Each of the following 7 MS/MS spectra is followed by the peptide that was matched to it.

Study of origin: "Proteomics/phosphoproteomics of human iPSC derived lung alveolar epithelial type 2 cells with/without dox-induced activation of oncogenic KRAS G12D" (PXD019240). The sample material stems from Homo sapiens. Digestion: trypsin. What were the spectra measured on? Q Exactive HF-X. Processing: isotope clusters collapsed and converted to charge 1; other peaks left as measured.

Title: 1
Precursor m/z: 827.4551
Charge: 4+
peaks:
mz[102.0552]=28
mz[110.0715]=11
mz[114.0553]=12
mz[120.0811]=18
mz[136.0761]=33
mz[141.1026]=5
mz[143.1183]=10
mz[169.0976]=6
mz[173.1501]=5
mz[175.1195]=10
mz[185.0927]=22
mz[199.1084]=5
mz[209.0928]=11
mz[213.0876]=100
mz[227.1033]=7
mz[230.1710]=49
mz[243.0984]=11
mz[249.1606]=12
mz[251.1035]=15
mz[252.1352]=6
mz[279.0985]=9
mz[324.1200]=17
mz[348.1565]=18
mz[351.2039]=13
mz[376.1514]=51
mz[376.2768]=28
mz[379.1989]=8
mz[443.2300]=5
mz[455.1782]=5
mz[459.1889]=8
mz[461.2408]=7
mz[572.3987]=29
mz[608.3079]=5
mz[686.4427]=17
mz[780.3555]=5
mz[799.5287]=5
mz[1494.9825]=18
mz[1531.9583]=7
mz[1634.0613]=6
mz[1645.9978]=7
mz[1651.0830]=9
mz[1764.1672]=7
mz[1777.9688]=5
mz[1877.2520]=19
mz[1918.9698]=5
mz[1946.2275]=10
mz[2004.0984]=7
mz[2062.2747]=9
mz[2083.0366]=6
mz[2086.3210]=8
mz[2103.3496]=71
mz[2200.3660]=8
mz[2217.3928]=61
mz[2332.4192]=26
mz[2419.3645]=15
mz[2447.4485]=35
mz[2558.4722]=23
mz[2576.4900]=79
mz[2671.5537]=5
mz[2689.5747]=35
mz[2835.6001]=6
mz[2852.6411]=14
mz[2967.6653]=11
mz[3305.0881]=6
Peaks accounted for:
376.28,y1 +K(tmt)
572.40,y3 +PV
686.44,y4 +N
799.53,y5 +I
1494.98,y9
1651.08,y10 +R
1764.17,y11 +I
1877.25,y12 +L
2103.35,y14 +PE
2217.39,y15 +N
2332.42,y16 +D
2447.45,y17 +D
2576.49,y18 +E
2689.57,y19 +I
2852.64,y20 +Y
2967.67,y21 +D
114.06,b1 +(ac)-A
243.10,b2 +E
455.18,b4 +PD
1634.06,y10-NH3
2086.32,y14-NH3
2200.37,y15-NH3
2558.47,y18-H2O
2671.55,y19-H2O
2835.60,y20-NH3
185.09,PD-CO internal
199.11,EP-CO internal
209.09,EP-H2O internal
213.09,PD internal
227.10,EP internal
251.10,DY-CO internal
279.10,DY internal
376.15,PDY internal
102.06,immonium E
136.08,immonium Y
230.17,cleaved tag
Interpretation: (ac)-AEPDYIEDDNPELIRPQK(tmt)LINPVK(tmt)
ID confidence: 99%
Calculated mass: 3305.7913 Da | Bonds covered: 18 of 23 | Protein: Protein FAM107B (FAM107B, Q9H098) | Residues: 2-25

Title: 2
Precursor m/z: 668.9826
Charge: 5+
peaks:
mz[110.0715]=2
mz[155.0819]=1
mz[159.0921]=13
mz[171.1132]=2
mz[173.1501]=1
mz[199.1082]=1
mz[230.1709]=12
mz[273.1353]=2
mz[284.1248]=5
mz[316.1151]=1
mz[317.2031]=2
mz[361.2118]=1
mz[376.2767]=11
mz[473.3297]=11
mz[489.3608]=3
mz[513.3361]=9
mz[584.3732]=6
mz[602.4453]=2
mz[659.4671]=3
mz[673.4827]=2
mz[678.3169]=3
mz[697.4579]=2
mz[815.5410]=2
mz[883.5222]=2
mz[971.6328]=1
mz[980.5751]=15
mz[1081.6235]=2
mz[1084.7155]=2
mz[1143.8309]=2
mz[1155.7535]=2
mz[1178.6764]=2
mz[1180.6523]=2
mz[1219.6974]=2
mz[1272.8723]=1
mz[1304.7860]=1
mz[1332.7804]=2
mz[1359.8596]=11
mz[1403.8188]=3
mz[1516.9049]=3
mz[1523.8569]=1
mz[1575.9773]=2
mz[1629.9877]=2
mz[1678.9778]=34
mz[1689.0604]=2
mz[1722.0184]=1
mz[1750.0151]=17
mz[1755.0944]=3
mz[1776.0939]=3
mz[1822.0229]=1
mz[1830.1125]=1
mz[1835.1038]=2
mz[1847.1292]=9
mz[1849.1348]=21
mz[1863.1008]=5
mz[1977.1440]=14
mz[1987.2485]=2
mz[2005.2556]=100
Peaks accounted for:
376.28,y1 +K(tmt)
513.34,y2 +H
584.37,y3 +A
697.46,y4 +I
883.52,y6 +GE
980.58,y7 +P
1081.62,y8 +T
361.21,y8³⁺
1178.68,y9 +P
1359.86,b7
1678.98,b10 +FGD
1750.02,b11 +A
1863.10,b12 +I
1977.14,b13 +N
1722.02,a11
1835.10,a12
284.12,PGE internal
110.07,immonium H
159.09,immonium W
230.17,cleaved tag
Interpretation: (tmt)-K(tmt)GSK(tmt)VGDFGDAINWPTPGEIAHK(tmt)
ID confidence: 99%
Calculated mass: 3339.8751 Da | Bonds covered: 13 of 22 | Protein: La-related protein 1 (LARP1, Q6PKG0) | Residues: 163-185

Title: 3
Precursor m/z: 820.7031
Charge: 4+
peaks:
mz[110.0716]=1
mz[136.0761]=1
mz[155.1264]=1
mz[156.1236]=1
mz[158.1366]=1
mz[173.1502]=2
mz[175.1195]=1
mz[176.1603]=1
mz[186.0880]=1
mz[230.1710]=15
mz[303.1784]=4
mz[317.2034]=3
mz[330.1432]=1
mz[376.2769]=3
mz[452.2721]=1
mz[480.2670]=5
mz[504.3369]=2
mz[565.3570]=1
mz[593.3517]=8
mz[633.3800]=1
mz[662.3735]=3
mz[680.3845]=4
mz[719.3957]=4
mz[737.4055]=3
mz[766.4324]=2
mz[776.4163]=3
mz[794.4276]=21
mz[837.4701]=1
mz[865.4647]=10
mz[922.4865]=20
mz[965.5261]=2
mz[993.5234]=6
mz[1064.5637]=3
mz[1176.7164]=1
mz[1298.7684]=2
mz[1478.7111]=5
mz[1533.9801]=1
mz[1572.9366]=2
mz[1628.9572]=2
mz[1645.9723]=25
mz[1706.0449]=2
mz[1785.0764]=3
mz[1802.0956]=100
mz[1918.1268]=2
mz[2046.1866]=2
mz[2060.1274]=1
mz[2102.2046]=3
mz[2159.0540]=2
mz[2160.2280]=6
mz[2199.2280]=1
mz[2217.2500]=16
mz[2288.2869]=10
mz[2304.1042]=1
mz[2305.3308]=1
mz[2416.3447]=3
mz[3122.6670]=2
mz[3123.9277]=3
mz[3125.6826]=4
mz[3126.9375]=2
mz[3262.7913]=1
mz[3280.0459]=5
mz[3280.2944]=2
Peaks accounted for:
376.28,y1 +K(tmt)
504.34,y2 +Q
633.38,y3 +E
1176.72,y5 +K(tmt)W
1533.98,y6 +K(tmt)
1802.10,y9 +PGN
2102.20,y13
317.20,b1 +(tmt)-S
480.27,b2 +Y
593.35,b3 +L
680.38,b4 +S
737.41,b5 +G
794.43,b6 +G
865.46,b7 +A
922.49,b8 +G
993.52,b9 +A
1064.56,b10 +A
1478.71,b16
1785.08,y9-NH3
2199.23,y15-NH3
662.37,b4-H2O
719.40,b5-H2O
776.42,b6-H2O
452.27,a2
565.36,a3
766.43,a6
837.47,a7
965.53,a9
186.09,GGA internal
136.08,immonium Y
230.17,cleaved tag
Interpretation: (tmt)-SYLSGGAGAAGGGGADPGNK(tmt)K(tmt)WEQK(tmt)
ID confidence: 99%
Calculated mass: 3278.7819 Da | Bonds covered: 17 of 24 | Protein: Transcriptional repressor protein YY1 (YY1, P25490) | Residues: 184-208

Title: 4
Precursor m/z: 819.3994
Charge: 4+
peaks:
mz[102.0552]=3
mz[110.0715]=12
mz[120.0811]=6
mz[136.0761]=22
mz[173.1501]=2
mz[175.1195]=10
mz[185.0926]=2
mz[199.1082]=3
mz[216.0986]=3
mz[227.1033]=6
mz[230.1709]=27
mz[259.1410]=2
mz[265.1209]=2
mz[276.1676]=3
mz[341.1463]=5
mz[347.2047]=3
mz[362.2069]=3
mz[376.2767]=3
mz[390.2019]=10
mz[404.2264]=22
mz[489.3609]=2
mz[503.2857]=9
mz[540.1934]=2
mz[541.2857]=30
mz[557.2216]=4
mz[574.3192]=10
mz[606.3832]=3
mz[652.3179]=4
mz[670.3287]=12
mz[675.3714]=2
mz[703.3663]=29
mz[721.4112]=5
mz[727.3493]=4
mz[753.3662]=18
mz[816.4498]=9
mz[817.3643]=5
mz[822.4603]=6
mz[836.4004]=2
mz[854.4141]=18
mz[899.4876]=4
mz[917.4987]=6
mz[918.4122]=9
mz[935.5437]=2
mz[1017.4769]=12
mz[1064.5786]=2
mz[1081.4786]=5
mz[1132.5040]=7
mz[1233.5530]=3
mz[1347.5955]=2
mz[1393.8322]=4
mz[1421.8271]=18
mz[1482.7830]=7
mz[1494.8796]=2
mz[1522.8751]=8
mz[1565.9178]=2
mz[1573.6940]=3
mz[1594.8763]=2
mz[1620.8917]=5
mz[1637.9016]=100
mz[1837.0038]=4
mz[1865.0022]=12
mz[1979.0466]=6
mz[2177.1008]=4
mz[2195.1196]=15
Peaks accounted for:
175.12,y1 +R
276.17,y2 +T
347.20,y3 +A
404.23,y4 +G
541.29,y5 +H
670.33,y6 +E
817.36,y7 +M(ox)
918.41,y8 +T
1081.48,y9 +Y
390.20,b1 +(tmt)-C(cam)
503.29,b2 +L
574.32,b3 +A
703.37,b4 +E
816.45,b5 +I
917.50,b6 +T
1421.83,b8 +FK(tmt)
1522.88,b9 +T
1637.90,b10 +D
259.14,y2-NH3
652.32,y6-H2O
753.37,y7-CH4SO
854.41,y8-CH4SO
1017.48,y9-CH4SO
1132.50,y10-CH4SO
1233.55,y11-CH4SO
1347.60,y12-CH4SO
1573.69,y14-CH4SO
899.49,b6-H2O
2177.10,b15-NH3
362.21,a1
675.37,a4
1393.83,a8
1494.88,a9
199.11,PE-CO internal
216.10,NT internal
227.10,PE internal
265.12,YT internal
341.15,PEN internal
557.22,PENTD internal
606.38,TFK(tmt) internal
721.41,FK(tmt)TD internal
102.06,immonium E
110.07,immonium H
120.08,immonium F
136.08,immonium Y
230.17,cleaved tag
Interpretation: (tmt)-C(cam)LAEITFK(tmt)TDPENTDYTM(ox)EHGATR
ID confidence: 99%
Calculated mass: 3273.5688 Da | Bonds covered: 18 of 23 | Protein: Splicing factor YJU2 (YJU2, Q9BW85) | Residues: 83-106

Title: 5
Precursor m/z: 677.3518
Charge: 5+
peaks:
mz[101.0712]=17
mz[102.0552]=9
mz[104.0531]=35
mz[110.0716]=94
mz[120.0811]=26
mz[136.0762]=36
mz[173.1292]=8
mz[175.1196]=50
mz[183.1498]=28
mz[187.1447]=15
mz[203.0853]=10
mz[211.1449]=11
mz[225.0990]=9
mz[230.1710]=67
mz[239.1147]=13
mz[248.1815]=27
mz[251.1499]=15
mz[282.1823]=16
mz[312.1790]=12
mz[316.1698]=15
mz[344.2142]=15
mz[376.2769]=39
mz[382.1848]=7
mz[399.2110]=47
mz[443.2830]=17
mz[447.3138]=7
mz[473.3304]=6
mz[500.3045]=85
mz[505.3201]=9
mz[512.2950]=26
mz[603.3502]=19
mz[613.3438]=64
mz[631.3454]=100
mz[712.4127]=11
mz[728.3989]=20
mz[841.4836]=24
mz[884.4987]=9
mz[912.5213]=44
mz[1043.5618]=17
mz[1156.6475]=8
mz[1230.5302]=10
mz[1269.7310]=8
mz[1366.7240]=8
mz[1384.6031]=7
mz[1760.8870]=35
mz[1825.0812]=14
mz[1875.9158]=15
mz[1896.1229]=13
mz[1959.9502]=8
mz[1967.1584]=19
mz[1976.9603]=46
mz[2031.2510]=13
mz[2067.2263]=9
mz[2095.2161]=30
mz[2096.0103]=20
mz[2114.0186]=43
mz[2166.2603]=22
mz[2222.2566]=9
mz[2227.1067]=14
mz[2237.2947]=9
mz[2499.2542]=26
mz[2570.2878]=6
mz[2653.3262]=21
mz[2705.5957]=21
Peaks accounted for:
175.12,y1 +R
312.18,y2 +H
399.21,y3 +S
512.30,y4 +I
613.34,y5 +T
712.41,y6 +V
884.50,y8 +AT
1366.72,y13
1760.89,y17
1875.92,y18 +D
1976.96,y19 +T
2114.02,y20 +H
2227.11,y21 +L
344.21,b1 +(tmt)-N
443.28,b2 +V
500.30,b3 +G
631.35,b4 +M
728.40,b5 +P
841.48,b6 +I
912.52,b7 +A
1043.56,b8 +M
1156.65,b9 +L
1269.73,b10 +L
2499.25,b22
2570.29,b23 +A
382.18,y3-NH3
1959.95,y19-NH3
2096.01,y20-H2O
2653.33,b24-H2O
603.35,a4
183.15,PI-CO internal
203.09,AM internal
211.14,PI internal
225.10,SH internal
239.11,HT internal
251.15,LH internal
282.18,PIA internal
316.17,IAM internal
102.06,immonium E
104.05,immonium M
110.07,immonium H
230.17,cleaved tag
Interpretation: (tmt)-NVGMPIAMLLHTDGAHERPGGDATVTISHR
ID confidence: 99%
Calculated mass: 3381.7237 Da | Bonds covered: 22 of 29 | Protein: Bifunctional methylenetetrahydrofolate dehydrogenase/cyclohydrolase, mitochondrial (MTHFD2, P13995) | Residues: 204-233

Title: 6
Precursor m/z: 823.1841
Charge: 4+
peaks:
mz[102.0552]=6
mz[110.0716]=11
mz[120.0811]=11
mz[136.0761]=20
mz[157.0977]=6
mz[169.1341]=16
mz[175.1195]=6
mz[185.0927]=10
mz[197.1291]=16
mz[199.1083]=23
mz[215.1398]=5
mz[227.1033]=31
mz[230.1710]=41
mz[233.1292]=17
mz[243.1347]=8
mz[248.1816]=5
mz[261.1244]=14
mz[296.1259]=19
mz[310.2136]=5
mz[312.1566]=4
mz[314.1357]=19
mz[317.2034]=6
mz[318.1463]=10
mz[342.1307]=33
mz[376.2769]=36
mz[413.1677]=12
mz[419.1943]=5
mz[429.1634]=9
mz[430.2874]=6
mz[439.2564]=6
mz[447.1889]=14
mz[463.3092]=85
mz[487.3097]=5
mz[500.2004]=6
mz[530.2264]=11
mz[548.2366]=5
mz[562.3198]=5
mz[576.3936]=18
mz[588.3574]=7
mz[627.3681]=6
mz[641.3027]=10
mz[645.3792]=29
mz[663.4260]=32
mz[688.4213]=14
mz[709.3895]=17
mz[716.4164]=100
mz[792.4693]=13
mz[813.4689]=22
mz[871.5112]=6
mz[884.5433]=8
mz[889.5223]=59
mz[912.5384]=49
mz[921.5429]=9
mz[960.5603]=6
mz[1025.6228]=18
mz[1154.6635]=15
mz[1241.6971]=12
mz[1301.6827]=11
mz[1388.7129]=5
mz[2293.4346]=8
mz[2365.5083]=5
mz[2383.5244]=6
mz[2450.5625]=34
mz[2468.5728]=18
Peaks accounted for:
376.28,y1 +K(tmt)
463.31,y2 +S
576.39,y3 +I
663.43,y4 +S
792.47,y5 +E
889.52,y6 +P
960.56,y7 +A
1301.68,y10 +PED
1388.71,y11 +S
317.20,b1 +(tmt)-S
430.29,b2 +L
487.31,b3 +G
588.36,b4 +T
645.38,b5 +G
716.42,b6 +A
813.47,b7 +P
912.54,b8 +V
1025.62,b9 +I
1154.66,b10 +E
1241.70,b11 +S
871.51,y6-H2O
627.37,b5-H2O
688.42,a6
884.54,a8
157.10,SP-CO internal
169.13,PV-CO internal
185.09,SP internal
197.13,PV internal
199.11,PE-CO internal
215.14,TI internal
227.10,PE internal
233.13,PY-CO internal
243.13,IE internal
261.12,PY internal
296.13,ESP-H2O internal
310.21,PVI internal
314.14,ESP internal
318.15,PYG internal
342.13,PED internal
413.17,PEDA internal
429.16,SPED internal
439.26,PVIE internal
447.19,PYGE internal
548.24,PYGET internal
102.06,immonium E
136.08,immonium Y
230.17,cleaved tag
Interpretation: (tmt)-SLGTGAPVIESPYGETISPEDAPESISK(tmt)
ID confidence: 99%
Calculated mass: 3288.7019 Da | Bonds covered: 20 of 27 | Protein: Cleavage stimulation factor subunit 2 (CSTF2, P33240) | Residues: 103-130

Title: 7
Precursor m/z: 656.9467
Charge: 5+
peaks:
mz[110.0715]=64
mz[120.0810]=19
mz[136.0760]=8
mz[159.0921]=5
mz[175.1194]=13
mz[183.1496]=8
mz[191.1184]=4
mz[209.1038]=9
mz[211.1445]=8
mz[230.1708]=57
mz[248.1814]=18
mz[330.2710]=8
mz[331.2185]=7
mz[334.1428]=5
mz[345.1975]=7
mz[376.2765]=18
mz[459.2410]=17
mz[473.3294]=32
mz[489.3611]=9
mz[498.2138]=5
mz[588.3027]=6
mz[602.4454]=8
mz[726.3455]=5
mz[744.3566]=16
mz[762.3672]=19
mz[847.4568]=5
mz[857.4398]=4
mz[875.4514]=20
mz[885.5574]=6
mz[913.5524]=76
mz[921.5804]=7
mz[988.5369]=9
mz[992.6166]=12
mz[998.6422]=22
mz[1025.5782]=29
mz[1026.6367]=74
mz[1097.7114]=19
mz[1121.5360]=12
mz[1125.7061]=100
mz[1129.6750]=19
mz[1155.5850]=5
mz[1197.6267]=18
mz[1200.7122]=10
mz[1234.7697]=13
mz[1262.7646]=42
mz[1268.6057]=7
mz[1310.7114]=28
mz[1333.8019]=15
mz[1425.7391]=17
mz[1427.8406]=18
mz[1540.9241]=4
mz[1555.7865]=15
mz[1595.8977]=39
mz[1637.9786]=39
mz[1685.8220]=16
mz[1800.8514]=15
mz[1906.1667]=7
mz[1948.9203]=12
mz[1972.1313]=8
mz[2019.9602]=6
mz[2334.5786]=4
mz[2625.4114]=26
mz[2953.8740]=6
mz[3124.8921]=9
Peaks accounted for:
175.12,y1 +R
498.21,y3 +YC(cam)
1025.58,y6 +K(tmt)AV
1197.63,y8 +GD
1310.71,y9 +L
1425.74,y10 +D
1685.82,y12 +ME
1800.85,y13 +D
345.20,b1 +(tmt)-D
459.24,b2 +N
913.55,b4 +PK(tmt)
1026.64,b5 +I
1125.71,b6 +V
1262.76,b7 +H
1333.80,b8 +A
1595.90,b10 +FD
885.56,a4
998.64,a5
1097.71,a6
1234.77,a7
209.10,HA internal
334.14,AFD internal
110.07,immonium H
120.08,immonium F
136.08,immonium Y
230.17,cleaved tag
Interpretation: (tmt)-DNPK(tmt)IVHAFDMEDLGDK(tmt)AVYC(cam)R
ID confidence: 99%
Calculated mass: 3279.6989 Da | Bonds covered: 15 of 21 | Protein: CDGSH iron-sulfur domain-containing protein 1 (CISD1, Q9NZ45) | Residues: 52-73